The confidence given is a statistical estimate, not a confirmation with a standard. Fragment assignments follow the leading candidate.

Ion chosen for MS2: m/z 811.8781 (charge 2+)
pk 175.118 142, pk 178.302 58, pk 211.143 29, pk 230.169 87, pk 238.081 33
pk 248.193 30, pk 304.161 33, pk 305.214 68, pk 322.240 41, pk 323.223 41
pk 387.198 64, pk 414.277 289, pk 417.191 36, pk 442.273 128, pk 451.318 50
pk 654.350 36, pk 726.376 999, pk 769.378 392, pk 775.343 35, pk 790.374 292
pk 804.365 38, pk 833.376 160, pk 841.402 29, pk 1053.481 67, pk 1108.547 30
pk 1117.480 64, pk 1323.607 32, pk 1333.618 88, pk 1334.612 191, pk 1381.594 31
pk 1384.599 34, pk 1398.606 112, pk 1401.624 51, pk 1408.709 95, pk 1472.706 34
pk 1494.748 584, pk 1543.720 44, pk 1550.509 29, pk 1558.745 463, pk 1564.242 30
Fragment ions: 175.118 -> y1 +R, 304.161 -> y2 +E, 790.374 -> y6, 442.273 -> b1 +[+304.2071]-H, 833.376 -> b4 +M[+15.9949]ED, 387.198 -> y3-CH4SO, 726.376 -> y6-CH4SO, 841.402 -> y7-CH4SO, 1117.480 -> y9-CH4SO, 654.350 -> b3-CH4SO, 769.378 -> b4-CH4SO, 414.277 -> a1, 305.214 -> intact tag
Candidate sequences:
1. [+304.2071]-HM[+15.9949]EDPLEM[+15.9949]ER (confidence 90%)
Molecular formula: C60[13C]7H108N16[15N]2O24S2; Theoretical neutral mass: 1621.7401 Da; Cleavages seen: 4 of 9; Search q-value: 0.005; Measured neutral mass: 1621.742 Da; Order not fixed by the main ion series: M2-D4, P5-M8

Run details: The sample under study is from Mus musculus. Sample conditions: strain: C57BL/6J; genotype: wild type; mixed in run: ages 6, 15, 24 and 30 months. Enzymatic digestion was performed using trypsin. Acquisition was done on Orbitrap Fusion Lumos.